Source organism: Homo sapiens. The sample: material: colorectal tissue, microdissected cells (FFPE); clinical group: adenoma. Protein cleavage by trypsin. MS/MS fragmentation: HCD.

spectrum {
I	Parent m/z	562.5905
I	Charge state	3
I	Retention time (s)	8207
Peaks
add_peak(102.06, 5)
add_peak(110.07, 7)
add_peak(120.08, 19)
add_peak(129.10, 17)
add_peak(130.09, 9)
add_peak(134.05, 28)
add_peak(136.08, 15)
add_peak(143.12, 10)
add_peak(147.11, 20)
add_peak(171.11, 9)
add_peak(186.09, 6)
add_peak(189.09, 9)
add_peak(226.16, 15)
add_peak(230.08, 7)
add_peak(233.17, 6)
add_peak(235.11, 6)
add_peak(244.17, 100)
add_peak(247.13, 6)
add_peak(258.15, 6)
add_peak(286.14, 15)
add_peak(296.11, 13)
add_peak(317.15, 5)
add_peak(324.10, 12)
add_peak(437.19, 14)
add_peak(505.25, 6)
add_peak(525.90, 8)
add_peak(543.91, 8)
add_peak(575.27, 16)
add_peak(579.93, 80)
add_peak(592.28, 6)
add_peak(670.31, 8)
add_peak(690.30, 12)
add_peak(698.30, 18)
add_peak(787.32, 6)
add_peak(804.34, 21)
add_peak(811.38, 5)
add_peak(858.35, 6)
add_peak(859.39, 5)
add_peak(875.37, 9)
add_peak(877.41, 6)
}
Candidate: C[+57.0215]YLFGGLANDSEDPK
Certainty: very high, 99%
PTMs: carbamidomethylation on C1
Elemental formula: C73H108N18O26S
Monoisotopic mass: 1684.7403 Da
Intensity explained: 64%
Backbone bonds with an ion: 9 of 14
Precursor neutral mass: 1684.750 Da
Order taken from the database: C1-Y2, F4-G6, S11-D13
Fragment annotation: 147.11 y1 | 244.17 y2 | 575.27 y5 | 690.30 y6 | 804.34 y7 | 875.37 y8 | 324.10 b2 | 437.19 b3 | 698.30 b6 | 811.38 b7 | 129.10 y1-H2O | 130.09 y1-NH3 | 226.16 y2-H2O | 787.32 y7-NH3 | 858.35 y8-NH3 | 296.11 a2 | 670.31 a6 | 143.12 int GL-CO | 171.11 int GL | 186.09 int AN | 230.08 int ND | 102.06 imm E | 120.08 imm F | 136.08 imm Y